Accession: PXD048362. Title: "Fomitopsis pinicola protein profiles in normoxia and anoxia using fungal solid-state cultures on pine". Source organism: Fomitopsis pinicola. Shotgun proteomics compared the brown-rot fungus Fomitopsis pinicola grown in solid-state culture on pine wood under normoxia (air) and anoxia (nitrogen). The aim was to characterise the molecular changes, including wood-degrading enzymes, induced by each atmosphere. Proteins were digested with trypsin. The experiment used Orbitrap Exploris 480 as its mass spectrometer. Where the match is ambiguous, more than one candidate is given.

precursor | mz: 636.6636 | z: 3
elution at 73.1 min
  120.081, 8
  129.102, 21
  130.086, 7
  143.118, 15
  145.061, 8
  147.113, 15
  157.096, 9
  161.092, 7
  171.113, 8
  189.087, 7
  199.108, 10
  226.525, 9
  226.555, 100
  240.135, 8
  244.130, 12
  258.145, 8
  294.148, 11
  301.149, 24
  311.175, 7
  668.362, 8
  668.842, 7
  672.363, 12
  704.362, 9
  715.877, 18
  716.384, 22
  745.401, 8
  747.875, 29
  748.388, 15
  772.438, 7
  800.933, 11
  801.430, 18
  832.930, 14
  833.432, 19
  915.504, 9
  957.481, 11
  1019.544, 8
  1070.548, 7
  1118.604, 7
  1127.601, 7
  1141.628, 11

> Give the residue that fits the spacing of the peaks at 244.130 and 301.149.
It works out to 57.019, which fits glycine (G) (residue mass 57.021).

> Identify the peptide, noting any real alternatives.
SGVGISAMSVLRPDLMM[Oxidation]K [90%]; SGVGISAMSVLRPDLM[Oxidation]MK [5%]

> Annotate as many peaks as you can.
y1 (147.11) | y2 (294.15) | y8 (1019.54) | y9 (1118.60) | y11^2 (668.84) | y12^2 (704.36) | y13^2 (747.88) | y15^2 (832.93) | b2 (145.06) | b3 (244.13) | b4 (301.15) | y1-18 (129.10) | y1-17 (130.09) | y12-64^2 (672.36) | y13-64^2 (715.88) | y15-64^2 (800.93) | internal GIS-18 (240.14) | internal GIS (258.15) | y13-64^2 iso1 (716.38) | y15-64^2 iso1 (801.43) | y15^2 iso1 (833.43)

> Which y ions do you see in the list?
y1, y2, y8, y9, y11, y12, y13 and y15.